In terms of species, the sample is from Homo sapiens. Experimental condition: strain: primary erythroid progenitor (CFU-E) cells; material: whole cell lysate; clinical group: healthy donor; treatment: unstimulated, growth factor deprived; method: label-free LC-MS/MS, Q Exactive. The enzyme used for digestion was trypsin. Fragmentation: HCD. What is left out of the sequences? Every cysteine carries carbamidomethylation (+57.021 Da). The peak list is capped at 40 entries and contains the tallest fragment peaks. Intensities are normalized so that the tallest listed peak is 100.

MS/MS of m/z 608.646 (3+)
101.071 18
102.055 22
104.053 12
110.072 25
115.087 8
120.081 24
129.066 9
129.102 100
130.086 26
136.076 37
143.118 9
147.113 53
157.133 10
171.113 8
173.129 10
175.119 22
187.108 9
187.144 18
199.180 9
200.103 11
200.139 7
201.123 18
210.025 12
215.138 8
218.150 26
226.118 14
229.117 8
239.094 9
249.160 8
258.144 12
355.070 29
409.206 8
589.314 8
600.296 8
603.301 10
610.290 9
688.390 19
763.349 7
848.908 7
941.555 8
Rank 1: KDVDAAYMNKVELEAK
Probability correct: 0.70
Not ruled out: KDVDAAYMNKVELQ[+0.9840]AK (prob. 0.20)
Annotated peaks, assuming the first: immonium E at 102.055; immonium M at 104.053; y1-H2O at 129.102; y1-NH3 at 130.086; immonium Y at 136.076; y1 at 147.113; y2-H2O at 200.139; y2-NH3 at 201.123; y2 at 218.150; b2-H2O at 226.118; y5 at 589.314; b6 at 600.296; y6 at 688.390; b7 at 763.349